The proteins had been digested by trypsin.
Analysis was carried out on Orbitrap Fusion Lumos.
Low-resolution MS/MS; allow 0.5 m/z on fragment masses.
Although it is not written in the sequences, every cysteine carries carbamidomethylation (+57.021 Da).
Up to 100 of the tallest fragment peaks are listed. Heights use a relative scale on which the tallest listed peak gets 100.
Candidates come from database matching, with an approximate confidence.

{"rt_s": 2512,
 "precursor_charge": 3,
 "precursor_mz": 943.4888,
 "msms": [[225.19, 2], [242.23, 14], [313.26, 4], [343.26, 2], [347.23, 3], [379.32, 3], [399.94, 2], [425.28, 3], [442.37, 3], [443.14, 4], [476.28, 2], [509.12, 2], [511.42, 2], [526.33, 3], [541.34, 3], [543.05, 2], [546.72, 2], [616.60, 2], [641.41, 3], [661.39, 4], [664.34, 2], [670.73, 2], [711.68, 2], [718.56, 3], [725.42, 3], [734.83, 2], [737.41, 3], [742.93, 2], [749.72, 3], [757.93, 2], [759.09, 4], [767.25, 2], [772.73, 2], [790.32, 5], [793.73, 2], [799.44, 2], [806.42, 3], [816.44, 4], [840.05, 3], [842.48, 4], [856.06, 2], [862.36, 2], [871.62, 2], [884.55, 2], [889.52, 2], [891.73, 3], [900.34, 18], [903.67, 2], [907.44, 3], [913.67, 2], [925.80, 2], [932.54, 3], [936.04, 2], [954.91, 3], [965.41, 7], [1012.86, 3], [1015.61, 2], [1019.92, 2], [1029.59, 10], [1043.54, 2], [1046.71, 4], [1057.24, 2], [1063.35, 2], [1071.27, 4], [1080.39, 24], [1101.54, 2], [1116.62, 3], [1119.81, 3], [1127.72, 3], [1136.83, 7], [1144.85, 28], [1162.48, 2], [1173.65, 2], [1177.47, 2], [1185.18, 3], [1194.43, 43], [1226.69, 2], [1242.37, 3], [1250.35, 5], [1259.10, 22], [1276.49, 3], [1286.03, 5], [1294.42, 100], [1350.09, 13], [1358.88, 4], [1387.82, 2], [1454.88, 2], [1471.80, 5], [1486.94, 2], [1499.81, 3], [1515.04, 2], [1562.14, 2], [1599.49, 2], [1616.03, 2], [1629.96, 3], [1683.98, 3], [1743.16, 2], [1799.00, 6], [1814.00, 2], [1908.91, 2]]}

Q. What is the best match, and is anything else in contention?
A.
1. IQAEVETEEGIDRIETLIQNAETVK (secure, 99%)

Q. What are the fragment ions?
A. 225.19 (b2-NH3) | 242.23 (b2) | 313.26 (b3) | 347.23 (y3) | 425.28 (b4-NH3) | 442.37 (b4) | 476.28 (y4) | 541.34 (b5) | 661.39 (y6) | 907.44 (b16 2+) | 1015.61 (y9) | 1029.59 (b9) | 1080.39 (y19 2+) | 1116.62 (y10) | 1144.85 (y20 2+) | 1185.18 (y21-H2O 2+) | 1194.43 (y21 2+) | 1259.10 (y22 2+) | 1294.42 (y23 2+) | 1350.09 (y24-NH3 2+) | 1358.88 (y12) | 1515.04 (y13) | 1629.96 (y14) | 1814.00 (b16)

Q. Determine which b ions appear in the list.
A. b2, b3, b4, b5, b9 and b16.

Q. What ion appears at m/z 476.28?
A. Peak m/z 476.28 -> y4: the last 4 residues (ETVK), charge 1+.

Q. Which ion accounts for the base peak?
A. Identity of m/z 1294.42: y23 2+ - the last 23 residues (AEVETEEGIDRIETLIQNAETVK), charge 2+.

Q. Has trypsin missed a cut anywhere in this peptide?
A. 1 (after R13).